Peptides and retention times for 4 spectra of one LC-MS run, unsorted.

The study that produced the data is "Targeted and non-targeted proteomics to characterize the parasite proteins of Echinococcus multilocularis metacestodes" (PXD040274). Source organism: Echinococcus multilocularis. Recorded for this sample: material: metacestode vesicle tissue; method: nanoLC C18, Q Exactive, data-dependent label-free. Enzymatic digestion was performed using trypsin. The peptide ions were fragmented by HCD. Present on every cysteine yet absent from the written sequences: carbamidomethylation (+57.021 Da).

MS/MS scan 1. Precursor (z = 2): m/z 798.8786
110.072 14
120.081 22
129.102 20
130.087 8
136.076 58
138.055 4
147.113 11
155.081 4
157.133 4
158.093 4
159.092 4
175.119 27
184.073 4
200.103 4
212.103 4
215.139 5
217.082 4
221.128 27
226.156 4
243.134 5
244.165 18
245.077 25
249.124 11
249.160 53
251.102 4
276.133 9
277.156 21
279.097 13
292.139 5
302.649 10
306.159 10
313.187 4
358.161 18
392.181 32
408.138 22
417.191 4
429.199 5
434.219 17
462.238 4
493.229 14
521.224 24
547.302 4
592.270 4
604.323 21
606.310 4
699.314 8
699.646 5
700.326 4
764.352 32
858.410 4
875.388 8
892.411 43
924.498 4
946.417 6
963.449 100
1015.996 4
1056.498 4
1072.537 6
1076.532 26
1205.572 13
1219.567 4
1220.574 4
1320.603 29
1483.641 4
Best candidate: IYDEIAQCGIQMR
P(correct): 99%
Annotation: 175.12 -> y1 +R | 306.16 -> y2 +M | 434.22 -> y3 +Q | 547.30 -> y4 +I | 604.32 -> y5 +G | 764.35 -> y6 +C | 892.41 -> y7 +Q | 963.45 -> y8 +A | 1076.53 -> y9 +I | 1205.57 -> y10 +E | 1320.60 -> y11 +D | 277.16 -> b2 +IY | 392.18 -> b3 +D | 521.22 -> b4 +E | 158.09 -> y1-NH3 | 417.19 -> y3-NH3 | 875.39 -> y7-NH3 | 946.42 -> y8-NH3 | 249.16 -> a2 | 493.23 -> a4 | 200.10 -> internal AQ | 215.14 -> internal EI-CO | 217.08 -> internal DE-CO | 243.13 -> internal EI | 245.08 -> internal DE | 251.10 -> internal YD-CO | 279.10 -> internal YD | 313.19 -> internal IAQ | 358.16 -> internal DEI | 408.14 -> internal YDE | 429.20 -> internal DEIA | 136.08 -> imm. Y
Retention time: 30.7 min

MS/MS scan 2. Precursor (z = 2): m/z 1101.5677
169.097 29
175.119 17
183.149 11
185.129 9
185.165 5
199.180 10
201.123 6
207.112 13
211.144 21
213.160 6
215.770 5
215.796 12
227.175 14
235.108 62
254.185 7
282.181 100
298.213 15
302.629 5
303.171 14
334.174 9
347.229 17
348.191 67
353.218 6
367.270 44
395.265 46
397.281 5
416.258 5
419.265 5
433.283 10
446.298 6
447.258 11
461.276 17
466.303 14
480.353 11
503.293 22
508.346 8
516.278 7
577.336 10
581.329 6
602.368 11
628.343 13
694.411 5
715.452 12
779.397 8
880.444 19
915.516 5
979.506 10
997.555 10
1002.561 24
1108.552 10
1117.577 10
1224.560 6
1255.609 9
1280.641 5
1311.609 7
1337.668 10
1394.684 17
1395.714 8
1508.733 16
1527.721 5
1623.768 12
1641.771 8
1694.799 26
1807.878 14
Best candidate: LPAIIADNGGYDSAELVSQLR
P(correct): 90%
Annotation: 175.12 -> y1 +R | 416.26 -> y3 +QL | 503.29 -> y4 +S | 602.37 -> y5 +V | 715.45 -> y6 +L | 915.52 -> y8 +AE | 1002.56 -> y9 +S | 1117.58 -> y10 +D | 1280.64 -> y11 +Y | 1337.67 -> y12 +G | 1394.68 -> y13 +G | 1508.73 -> y14 +N | 1623.77 -> y15 +D | 1694.80 -> y16 +A | 1807.88 -> y17 +I | 211.14 -> b2 +LP | 282.18 -> b3 +A | 395.27 -> b4 +I | 508.35 -> b5 +I | 694.41 -> b7 +AD | 183.15 -> a2 | 254.19 -> a3 | 367.27 -> a4 | 480.35 -> a5 | 169.10 -> internal PA | 185.13 -> internal AI | 185.17 -> internal LV-CO | 199.18 -> internal II-CO | 213.16 -> internal LV | 227.18 -> internal II | 298.21 -> internal AII | 466.30 -> internal PAIIA | 581.33 -> internal PAIIAD
Retention time: 41.5 min

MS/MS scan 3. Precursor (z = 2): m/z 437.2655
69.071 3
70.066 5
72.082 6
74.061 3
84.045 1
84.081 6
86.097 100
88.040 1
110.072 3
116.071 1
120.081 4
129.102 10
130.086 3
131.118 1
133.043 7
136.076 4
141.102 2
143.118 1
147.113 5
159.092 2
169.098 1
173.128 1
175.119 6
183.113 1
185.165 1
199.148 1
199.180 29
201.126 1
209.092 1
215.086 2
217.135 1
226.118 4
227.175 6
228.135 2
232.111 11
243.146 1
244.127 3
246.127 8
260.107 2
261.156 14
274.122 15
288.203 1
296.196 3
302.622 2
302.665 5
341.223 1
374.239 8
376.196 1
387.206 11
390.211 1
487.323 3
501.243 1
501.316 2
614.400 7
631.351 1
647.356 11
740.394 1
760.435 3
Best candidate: ILCLLNK
P(correct): 99%
Annotation: 147.11 -> y1 +K | 261.16 -> y2 +N | 374.24 -> y3 +L | 487.32 -> y4 +L | 647.36 -> y5 +C | 760.44 -> y6 +L | 227.18 -> b2 +IL | 387.21 -> b3 +C | 129.10 -> y1-H2O | 130.09 -> y1-NH3 | 243.15 -> y2-H2O | 244.13 -> y2-NH3 | 199.18 -> a2 | 228.14 -> internal LN | 246.13 -> internal LC-CO | 274.12 -> internal LC | 84.08 -> imm. K-NH3 | 86.10 -> imm. L/I | 133.04 -> imm. C(cam)
Retention time: 28.1 min

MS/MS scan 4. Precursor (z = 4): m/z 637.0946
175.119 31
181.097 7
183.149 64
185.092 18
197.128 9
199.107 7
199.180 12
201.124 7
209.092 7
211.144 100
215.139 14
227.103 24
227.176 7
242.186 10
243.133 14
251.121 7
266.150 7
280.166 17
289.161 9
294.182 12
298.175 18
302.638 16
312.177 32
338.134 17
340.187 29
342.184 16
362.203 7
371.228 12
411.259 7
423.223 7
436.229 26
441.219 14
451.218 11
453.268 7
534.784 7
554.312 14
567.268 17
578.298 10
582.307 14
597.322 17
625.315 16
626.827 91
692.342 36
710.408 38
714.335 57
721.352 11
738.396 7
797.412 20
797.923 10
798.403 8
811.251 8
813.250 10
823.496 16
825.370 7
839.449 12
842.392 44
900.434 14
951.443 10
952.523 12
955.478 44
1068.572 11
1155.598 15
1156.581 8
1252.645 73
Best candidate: LKEPELLEPLMPSILQCLEHR
P(correct): 99%
Annotation: 175.12 -> y1 +R | 312.18 -> y2 +H | 441.22 -> y3 +E | 714.34 -> y5 +CL | 842.39 -> y6 +Q | 955.48 -> y7 +L | 534.78 -> y8++ +I | 1155.60 -> y9 +S | 578.30 -> y9++ | 1252.65 -> y10 +P | 626.83 -> y10++ | 692.34 -> y11++ +M | 797.41 -> y13++ +PL | 242.19 -> b2 +LK | 371.23 -> b3 +E | 597.32 -> b5 +PE | 710.41 -> b6 +L | 823.50 -> b7 +L | 952.52 -> b8 +E | 825.37 -> y6-NH3 | 183.15 -> internal PL-CO | 185.09 -> internal PS | 199.11 -> internal EP-CO | 199.18 -> internal LL-CO | 201.12 -> internal SI | 209.09 -> internal EP-H2O | 211.14 -> internal PL | 215.14 -> internal EL-CO | 227.10 -> internal EP | 227.18 -> internal LL | 243.13 -> internal EL | 280.17 -> internal PSI-H2O | 298.18 -> internal PSI | 340.19 -> internal PEL | 342.18 -> internal PLM | 411.26 -> internal PSIL | 453.27 -> internal PELL
Retention time: 46.9 min